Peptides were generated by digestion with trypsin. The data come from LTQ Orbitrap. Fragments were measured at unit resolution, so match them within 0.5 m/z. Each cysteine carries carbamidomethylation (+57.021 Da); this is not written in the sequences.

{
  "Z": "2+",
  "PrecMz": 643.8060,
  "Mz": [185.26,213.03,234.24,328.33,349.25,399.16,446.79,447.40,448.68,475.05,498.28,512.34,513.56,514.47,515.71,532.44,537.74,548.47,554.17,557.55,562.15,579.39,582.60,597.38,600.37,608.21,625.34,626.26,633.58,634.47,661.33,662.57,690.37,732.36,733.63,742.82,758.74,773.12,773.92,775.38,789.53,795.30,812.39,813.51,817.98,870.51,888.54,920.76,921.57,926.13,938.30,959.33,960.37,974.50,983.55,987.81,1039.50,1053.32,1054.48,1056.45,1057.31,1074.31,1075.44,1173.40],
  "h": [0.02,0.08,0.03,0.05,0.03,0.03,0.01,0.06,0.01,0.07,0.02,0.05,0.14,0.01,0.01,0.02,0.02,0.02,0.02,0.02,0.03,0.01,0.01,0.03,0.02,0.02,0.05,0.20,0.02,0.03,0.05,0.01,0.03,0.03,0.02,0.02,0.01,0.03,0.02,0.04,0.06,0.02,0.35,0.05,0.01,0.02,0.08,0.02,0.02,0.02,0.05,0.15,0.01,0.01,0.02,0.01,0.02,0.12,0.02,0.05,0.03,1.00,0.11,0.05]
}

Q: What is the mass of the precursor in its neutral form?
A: In daltons, 1285.597, from (m/z − 1.00728) × 2.

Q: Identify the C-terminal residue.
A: It is lysine (K).

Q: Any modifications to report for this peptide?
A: No, nothing to report.

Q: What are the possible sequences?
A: IVDFWNYDSK
Reliability: almost certain

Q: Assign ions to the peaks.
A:
  1074.31 y8
  812.39 y6
  626.26 y5
  959.33 y7
  1053.32 b8
  1075.44 y8 M+1
  213.03 b2
  475.05 b4
  447.40 a4
  813.51 y6 M+1
  328.33 b3
  1056.45 y8-H2O
  1173.40 y9
  512.34 y4
  661.33 b5
  938.30 b7
  775.38 b6
  349.25 y3
  234.24 y2
  795.30 y6-NH3
  1054.48 b8 M+1
  960.37 y7 M+1